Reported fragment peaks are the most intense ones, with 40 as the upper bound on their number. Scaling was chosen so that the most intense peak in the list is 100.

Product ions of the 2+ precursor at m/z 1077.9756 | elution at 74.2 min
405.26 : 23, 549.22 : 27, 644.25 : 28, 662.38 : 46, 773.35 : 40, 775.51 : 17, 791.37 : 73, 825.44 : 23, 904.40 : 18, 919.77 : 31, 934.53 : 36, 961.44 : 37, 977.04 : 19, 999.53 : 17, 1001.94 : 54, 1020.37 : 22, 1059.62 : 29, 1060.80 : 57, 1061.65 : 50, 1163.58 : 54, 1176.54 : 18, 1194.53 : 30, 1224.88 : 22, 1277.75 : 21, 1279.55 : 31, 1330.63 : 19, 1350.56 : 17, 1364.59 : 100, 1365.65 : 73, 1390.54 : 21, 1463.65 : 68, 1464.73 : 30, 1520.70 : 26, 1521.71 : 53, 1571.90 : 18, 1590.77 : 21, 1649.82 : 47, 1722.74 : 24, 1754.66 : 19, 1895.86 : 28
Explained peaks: 549.22 is y5 | 662.38 is y6 | 904.40 is y8 | 961.44 is y9 | 1163.58 is y11 | 1277.75 is y12 | 1364.59 is y13 | 1463.65 is y14 | 1520.70 is y15 | 1649.82 is y16 | 825.44 is y16^2 | 934.53 is y18^2 | 1194.53 is b12 | 644.25 is y6-H2O | 773.35 is b8-H2O | 1176.54 is b12-H2O | 791.37 is y7 or b8 | 1365.65 is y13 13C | 1464.73 is y14 13C
Candidates: {"GTEFAEGVSNSN[+0.9840]GIEIDDGSR": "98%"}
Molecular formula: C87H135N25O39 | Matched intensity: 57% | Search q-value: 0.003 | Stretches of unproven order: G1-E3, F4-A5, S11-N12, I14-E15, D17-R21

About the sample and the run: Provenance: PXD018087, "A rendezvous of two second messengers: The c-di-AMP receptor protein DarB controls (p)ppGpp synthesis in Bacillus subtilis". The analysed material came from Bacillus subtilis subsp. subtilis str. 168. Sample conditions: strain: 168; material: affinity pull-down eluate; extract: SDS-PAGE gel band, in-gel trypsin digest. Cleaved with trypsin. Acquired with CID fragmentation. Expect fragment mass errors of up to 0.5 m/z.